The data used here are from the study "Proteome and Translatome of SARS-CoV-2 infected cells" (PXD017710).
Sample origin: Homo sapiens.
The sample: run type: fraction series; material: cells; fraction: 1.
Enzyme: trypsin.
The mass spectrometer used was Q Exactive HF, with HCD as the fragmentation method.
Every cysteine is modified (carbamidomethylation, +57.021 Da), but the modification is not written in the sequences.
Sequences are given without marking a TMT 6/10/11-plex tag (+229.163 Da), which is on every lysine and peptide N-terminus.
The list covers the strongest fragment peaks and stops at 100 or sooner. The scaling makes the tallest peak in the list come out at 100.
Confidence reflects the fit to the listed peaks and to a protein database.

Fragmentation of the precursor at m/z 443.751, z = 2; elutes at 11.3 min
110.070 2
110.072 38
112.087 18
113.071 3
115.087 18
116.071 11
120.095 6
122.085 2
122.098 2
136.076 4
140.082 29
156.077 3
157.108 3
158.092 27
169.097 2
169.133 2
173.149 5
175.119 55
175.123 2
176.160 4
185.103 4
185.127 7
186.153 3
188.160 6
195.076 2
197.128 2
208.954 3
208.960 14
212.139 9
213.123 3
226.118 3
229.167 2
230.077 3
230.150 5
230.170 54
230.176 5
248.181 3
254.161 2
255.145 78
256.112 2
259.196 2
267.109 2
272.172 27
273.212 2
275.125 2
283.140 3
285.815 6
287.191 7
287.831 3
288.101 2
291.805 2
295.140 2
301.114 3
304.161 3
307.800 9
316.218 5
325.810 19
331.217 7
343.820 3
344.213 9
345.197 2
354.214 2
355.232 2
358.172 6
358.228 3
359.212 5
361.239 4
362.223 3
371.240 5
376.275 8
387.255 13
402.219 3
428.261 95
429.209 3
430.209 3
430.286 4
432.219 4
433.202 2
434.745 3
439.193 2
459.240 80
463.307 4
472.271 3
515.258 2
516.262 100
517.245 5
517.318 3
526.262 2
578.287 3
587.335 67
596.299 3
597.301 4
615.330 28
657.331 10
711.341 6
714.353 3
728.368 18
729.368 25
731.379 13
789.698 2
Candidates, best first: {"GGDGVPR": "99%"}
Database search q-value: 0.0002; From protein: Late secretory pathway protein AVL9 homolog (AVL9, Q8NBF6); Protein positions: 7-13; Order taken from the database: none
Ion assignments: immonium R-NH3 112.087, y1-H2O 157.108, y1-NH3 158.092, VP-CO internal 169.133, y1 175.119, VP internal 197.128, GDG internal 230.077, whole tag 230.170, y2-H2O 254.161, y2-NH3 255.145, a1 259.196, y2 272.172, b1 287.191, a2 316.218, b2 344.213, y3-NH3 354.214, y3 371.240, y4 428.261, precursor-H2O^2 434.745, b3 459.240, b4 516.262, y5-NH3 526.262, a5 587.335, b5 615.330